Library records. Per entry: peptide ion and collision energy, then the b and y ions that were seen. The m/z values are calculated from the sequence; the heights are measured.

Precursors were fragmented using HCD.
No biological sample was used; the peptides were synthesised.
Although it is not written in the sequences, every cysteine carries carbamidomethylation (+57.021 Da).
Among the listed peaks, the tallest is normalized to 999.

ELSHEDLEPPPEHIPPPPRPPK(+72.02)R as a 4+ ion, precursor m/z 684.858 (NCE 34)
-----
1. (175.119, 56) "y(1)"
2. (243.134, 17) "b(2)"
3. (330.166, 25) "b(3)"
4. (371.889, 12) "y(9) 3+"
5. (455.270, 17) "y(11) 3+"
6. (460.277, 35) "y(7) 2+"
7. (467.225, 50) "b(4)"
8. (508.804, 78) "y(8) 2+"
9. (525.741, 40) "b(9) 2+"
10. (530.635, 44) "y(13) 3+"
11. (557.330, 999) "y(9) 2+"
12. (562.986, 278) "y(14) 3+"
13. (569.341, 36) "y(4)"
14. (595.337, 211) "y(15) 3+"
15. (596.267, 44) "b(5)"
16. (613.872, 132) "y(10) 2+"
17. (682.401, 55) "y(11) 2+"
18. (711.294, 120) "b(6)"
19. (714.388, 9) "y(18) 3+"
20. (746.923, 46) "y(12) 2+"
21. (755.844, 59) "b(13) 2+"
22. (795.449, 372) "y(13) 2+"
23. (812.386, 8) "b(14) 2+"
24. (824.378, 95) "b(7)"
25. (843.976, 150) "y(14) 2+"
26. (892.502, 87) "y(15) 2+"
27. (919.547, 28) "y(7)"
28. (953.421, 328) "b(8)"
29. (1016.600, 25) "y(8)"
30. (1050.474, 24) "b(9)"
31. (1113.653, 84) "y(9)"
32. (1373.622, 30) "b(12)"
-----

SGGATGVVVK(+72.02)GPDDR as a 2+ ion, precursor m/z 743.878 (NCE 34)
-----
1. (145.061, 60) "b(2)"
2. (175.119, 356) "y(1)"
3. (202.082, 286) "b(3)"
4. (273.119, 103) "b(4)"
5. (290.146, 344) "y(2)"
6. (374.167, 63) "b(5)"
7. (431.188, 82) "b(6)"
8. (502.226, 76) "y(4)"
9. (530.257, 129) "b(7)"
10. (559.247, 616) "y(5)"
11. (629.325, 78) "b(8)"
12. (759.363, 489) "y(6)"
13. (858.432, 626) "y(7)"
14. (957.500, 999) "y(8)"
15. (1056.568, 188) "y(9)"
16. (1113.590, 636) "y(10)"
17. (1214.638, 319) "y(11)"
-----

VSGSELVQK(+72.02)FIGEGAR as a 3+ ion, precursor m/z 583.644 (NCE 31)
-----
1. (152.092, 1) "y(3) 2+"
2. (175.119, 113) "y(1)"
3. (187.108, 167) "b(2)"
4. (216.614, 9) "y(4) 2+"
5. (244.129, 19) "b(3)"
6. (246.156, 19) "y(2)"
7. (301.666, 13) "y(6) 2+"
8. (303.178, 229) "y(3)"
9. (331.161, 17) "b(4)"
10. (375.201, 16) "y(7) 2+"
11. (432.220, 117) "y(4)"
12. (460.204, 79) "b(5)"
13. (489.242, 999) "y(5)"
14. (500.769, 107) "b(9) 2+"
15. (539.288, 33) "y(9) 2+"
16. (573.288, 253) "b(6)"
17. (588.822, 1) "y(10) 2+"
18. (602.326, 584) "y(6)"
19. (645.364, 4) "y(11) 2+"
20. (672.356, 94) "b(7)"
21. (749.394, 577) "y(7)"
22. (752.388, 2) "b(14) 2+"
23. (753.402, 2) "y(13) 2+"
24. (800.415, 71) "b(8)"
25. (949.510, 237) "y(8)"
26. (1000.531, 92) "b(9)"
27. (1077.569, 98) "y(9)"
28. (1147.599, 14) "b(10)"
29. (1176.637, 44) "y(10)"
30. (1260.683, 1) "b(11)"
31. (1289.721, 8) "y(11)"
32. (1317.705, 2) "b(12)"
-----

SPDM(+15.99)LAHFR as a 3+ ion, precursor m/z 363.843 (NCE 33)
-----
1. (175.119, 999) "y(1)"
2. (185.092, 149) "b(2)"
3. (230.127, 231) "y(3) 2+"
4. (265.645, 103) "y(4) 2+"
5. (300.119, 45) "b(3)"
6. (322.187, 593) "y(2)"
7. (447.154, 27) "b(4)"
8. (453.219, 56) "y(7) 2+"
9. (459.246, 549) "y(3)"
10. (530.283, 824) "y(4)"
11. (643.367, 444) "y(5)"
12. (905.430, 34) "y(7)"
-----

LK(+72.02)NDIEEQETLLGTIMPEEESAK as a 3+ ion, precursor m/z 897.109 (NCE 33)
-----
1. (147.113, 66) "y(1)"
2. (218.150, 27) "y(2)"
3. (305.182, 100) "y(3)"
4. (314.207, 240) "b(2)"
5. (393.206, 44) "b(6) 2+"
6. (395.185, 63) "y(7) 2+"
7. (428.250, 64) "b(3)"
8. (434.225, 77) "y(4)"
9. (457.727, 91) "b(7) 2+"
10. (460.705, 22) "y(8) 2+"
11. (521.756, 67) "b(8) 2+"
12. (543.277, 189) "b(4)"
13. (563.267, 104) "y(5)"
14. (586.278, 105) "b(9) 2+"
15. (636.801, 123) "b(10) 2+"
16. (656.361, 280) "b(5)"
17. (692.310, 46) "y(6)"
18. (749.885, 18) "b(12) 2+"
19. (785.404, 265) "b(6)"
20. (789.362, 999) "y(7)"
21. (914.447, 161) "b(7)"
22. (920.403, 714) "y(8)"
23. (1033.487, 194) "y(9)"
24. (1042.505, 129) "b(8)"
25. (1134.535, 162) "y(10)"
26. (1171.548, 72) "b(9)"
27. (1191.556, 608) "y(11)"
28. (1236.589, 27) "b(21) 2+"
29. (1272.595, 101) "b(10)"
30. (1288.618, 22) "y(22) 2+"
31. (1304.640, 183) "y(12)"
32. (1385.679, 43) "b(11)"
33. (1498.764, 16) "b(12)"
-----

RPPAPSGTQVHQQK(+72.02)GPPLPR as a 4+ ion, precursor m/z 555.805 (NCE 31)
-----
1. (136.589, 37) "y(2) 2+"
2. (175.119, 318) "y(1)"
3. (176.111, 123) "b(3) 2+"
4. (211.629, 26) "b(4) 2+"
5. (254.161, 221) "b(2)"
6. (260.156, 60) "b(5) 2+"
7. (272.172, 169) "y(2)"
8. (290.184, 669) "y(5) 2+"
9. (303.672, 17) "b(6) 2+"
10. (351.214, 16) "b(3)"
11. (382.706, 43) "b(8) 2+"
12. (385.256, 36) "y(3)"
13. (418.753, 29) "y(7) 2+"
14. (422.251, 849) "b(4)"
15. (446.735, 43) "b(9) 2+"
16. (462.241, 10) "b(13) 3+"
17. (482.309, 999) "y(4)"
18. (528.946, 130) "b(14) 3+"
19. (538.962, 23) "y(14) 3+"
20. (546.812, 439) "y(9) 2+"
21. (547.953, 18) "b(15) 3+"
22. (564.799, 107) "b(11) 2+"
23. (579.361, 658) "y(5)"
24. (600.323, 143) "y(16) 3+"
25. (606.336, 38) "b(6)"
26. (615.341, 291) "y(10) 2+"
27. (628.828, 89) "b(12) 2+"
28. (636.383, 430) "y(6)"
29. (650.350, 26) "b(18) 3+"
30. (656.353, 35) "y(18) 3+"
31. (663.357, 202) "b(7)"
32. (664.875, 177) "y(11) 2+"
33. (692.858, 613) "b(13) 2+"
34. (728.905, 155) "y(12) 2+"
35. (779.428, 8) "y(13) 2+"
36. (792.916, 88) "b(14) 2+"
37. (807.939, 143) "y(14) 2+"
38. (821.426, 202) "b(15) 2+"
39. (836.499, 32) "y(7)"
40. (851.455, 222) "y(15) 2+"
41. (869.953, 21) "b(16) 2+"
42. (892.464, 12) "b(9)"
43. (899.982, 18) "y(16) 2+"
44. (918.479, 14) "b(17) 2+"
45. (964.557, 79) "y(8)"
46. (991.532, 109) "b(10)"
47. (1092.616, 66) "y(9)"
48. (1128.591, 19) "b(11)"
49. (1229.675, 61) "y(10)"
50. (1328.743, 7) "y(11)"
-----

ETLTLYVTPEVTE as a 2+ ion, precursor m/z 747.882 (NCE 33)
-----
1. (148.060, 549) "y(1)"
2. (231.098, 328) "b(2)"
3. (249.108, 999) "y(2)"
4. (344.182, 74) "b(3)"
5. (348.177, 83) "y(3)"
6. (445.229, 120) "b(4)"
7. (558.313, 87) "b(5)"
8. (574.272, 495) "y(5)"
9. (675.320, 364) "y(6)"
10. (721.377, 82) "b(6)"
11. (820.445, 75) "b(7)"
12. (921.493, 47) "b(8)"
13. (1018.546, 34) "b(9)"
-----

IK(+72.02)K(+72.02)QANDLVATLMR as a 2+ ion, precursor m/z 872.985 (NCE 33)
-----
1. (175.119, 362) "y(1)"
2. (306.159, 129) "y(2)"
3. (314.207, 451) "b(2)"
4. (402.244, 48) "y(7) 2+"
5. (419.243, 126) "y(3)"
6. (514.324, 248) "b(3)"
7. (520.291, 148) "y(4)"
8. (591.328, 382) "y(5)"
9. (690.397, 186) "y(6)"
10. (713.419, 54) "b(5)"
11. (803.481, 329) "y(7)"
12. (918.508, 120) "y(8)"
13. (1032.551, 433) "y(9)"
14. (1103.588, 738) "y(10)"
15. (1231.646, 723) "y(11)"
16. (1431.762, 999) "y(12)"
-----

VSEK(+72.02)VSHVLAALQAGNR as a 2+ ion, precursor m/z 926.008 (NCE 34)
-----
1. (175.119, 632) "y(1)"
2. (187.108, 67) "b(2)"
3. (289.162, 24) "y(2)"
4. (316.150, 29) "b(3)"
5. (346.183, 78) "y(3)"
6. (417.220, 99) "y(4)"
7. (516.266, 285) "b(4)"
8. (545.279, 130) "y(5)"
9. (575.328, 37) "y(11) 2+"
10. (597.330, 27) "b(11) 2+"
11. (615.335, 46) "b(5)"
12. (618.844, 17) "y(12) 2+"
13. (658.363, 156) "y(6)"
14. (702.367, 27) "b(6)"
15. (729.400, 269) "y(7)"
16. (768.436, 45) "y(14) 2+"
17. (800.437, 454) "y(8)"
18. (832.958, 21) "y(15) 2+"
19. (839.426, 209) "b(7)"
20. (876.474, 60) "y(16) 2+"
21. (913.521, 999) "y(9)"
22. (938.494, 174) "b(8)"
23. (1012.590, 579) "y(10)"
24. (1051.578, 76) "b(9)"
25. (1122.615, 60) "b(10)"
26. (1149.649, 404) "y(11)"
27. (1193.652, 58) "b(11)"
28. (1236.681, 847) "y(12)"
29. (1335.749, 265) "y(13)"
30. (1535.865, 30) "y(14)"
31. (1664.908, 15) "y(15)"
-----

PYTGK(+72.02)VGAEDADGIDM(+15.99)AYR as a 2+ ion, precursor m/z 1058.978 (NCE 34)
-----
1. (175.119, 999) "y(1)"
2. (261.123, 582) "b(2)"
3. (362.171, 370) "b(3)"
4. (409.219, 148) "y(3)"
5. (419.193, 211) "b(4)"
6. (556.255, 248) "y(4)"
7. (619.309, 723) "b(5)"
8. (718.377, 352) "b(6)"
9. (841.387, 393) "y(7)"
10. (1027.451, 218) "y(9)"
11. (1142.478, 207) "y(10)"
12. (1271.521, 159) "y(11)"
13. (1399.579, 878) "y(13)"
14. (1498.648, 269) "y(14)"
-----

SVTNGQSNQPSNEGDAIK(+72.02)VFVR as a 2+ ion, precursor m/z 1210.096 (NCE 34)
-----
1. (175.119, 202) "y(1)"
2. (187.108, 64) "b(2)"
3. (274.187, 79) "y(2)"
4. (421.256, 321) "y(3)"
5. (459.220, 71) "b(5)"
6. (520.324, 230) "y(4)"
7. (720.440, 273) "y(5)"
8. (788.353, 40) "b(8)"
9. (833.524, 81) "y(6)"
10. (904.561, 311) "y(7)"
11. (916.412, 42) "b(9)"
12. (1019.588, 56) "y(8)"
13. (1076.610, 209) "y(9)"
14. (1205.652, 127) "y(10)"
15. (1319.695, 94) "y(11)"
16. (1406.727, 76) "y(12)"
17. (1503.780, 999) "y(13)"
18. (1631.839, 34) "y(14)"
19. (1745.882, 90) "y(15)"
20. (1832.914, 101) "y(16)"
-----

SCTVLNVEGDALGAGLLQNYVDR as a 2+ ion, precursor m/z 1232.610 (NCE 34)
-----
1. (175.119, 812) "y(1)"
2. (248.070, 320) "b(2)"
3. (290.146, 154) "y(2)"
4. (349.118, 420) "b(3)"
5. (389.214, 109) "y(3)"
6. (448.186, 215) "b(4)"
7. (552.278, 123) "y(4)"
8. (561.270, 76) "b(5)"
9. (666.321, 286) "y(5)"
10. (774.381, 154) "b(7)"
11. (794.379, 275) "y(6)"
12. (907.463, 265) "y(7)"
13. (1020.547, 77) "y(8)"
14. (1077.569, 543) "y(9)"
15. (1148.606, 226) "y(10)"
16. (1205.627, 999) "y(11)"
17. (1318.711, 289) "y(12)"
18. (1389.749, 458) "y(13)"
19. (1504.775, 144) "y(14)"
20. (1561.797, 538) "y(15)"
21. (1690.839, 567) "y(16)"
22. (1789.908, 119) "y(17)"
23. (1903.951, 171) "y(18)"
-----

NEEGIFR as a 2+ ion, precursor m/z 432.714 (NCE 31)
-----
1. (175.119, 324) "y(1)"
2. (244.093, 323) "b(2)"
3. (322.187, 525) "y(2)"
4. (373.135, 58) "b(3)"
5. (430.157, 22) "b(4)"
6. (435.271, 100) "y(3)"
7. (492.293, 869) "y(4)"
8. (543.241, 3) "b(5)"
9. (621.336, 999) "y(5)"
10. (750.378, 124) "y(6)"
-----